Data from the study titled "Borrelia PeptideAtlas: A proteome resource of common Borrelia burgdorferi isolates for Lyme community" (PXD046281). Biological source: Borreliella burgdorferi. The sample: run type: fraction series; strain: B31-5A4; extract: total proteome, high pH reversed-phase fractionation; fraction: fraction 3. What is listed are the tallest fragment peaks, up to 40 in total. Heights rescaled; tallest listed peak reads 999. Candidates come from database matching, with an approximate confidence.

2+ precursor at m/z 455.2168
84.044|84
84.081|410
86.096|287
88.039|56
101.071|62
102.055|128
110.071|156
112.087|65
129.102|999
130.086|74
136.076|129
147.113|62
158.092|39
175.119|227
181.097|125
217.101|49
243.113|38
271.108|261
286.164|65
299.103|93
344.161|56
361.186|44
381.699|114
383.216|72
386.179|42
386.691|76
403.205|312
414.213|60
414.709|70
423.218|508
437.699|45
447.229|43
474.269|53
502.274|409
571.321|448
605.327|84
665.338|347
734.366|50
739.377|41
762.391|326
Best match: M(+15.99)PYVNNR
Conf.: 99%
Formula: C38H60N12O12S
Bonds covered: 5 of 6
Precursor neutral mass: 908.419 Da
Residues the ladder does not order: none
Annotated peaks: [(175.119, "y1"), (403.205, "y3"), (502.274, "y4"), (665.338, "y5"), (762.391, "y6"), (381.699, "y6(2+)"), (158.092, "y1-NH3"), (386.179, "y3-NH3"), (181.097, "b2-CH4SO"), (344.161, "b3-CH4SO"), (217.101, "a2"), (423.218, "parent-CH4SO(2+)"), (112.087, "immonium R-NH3"), (136.076, "immonium Y")]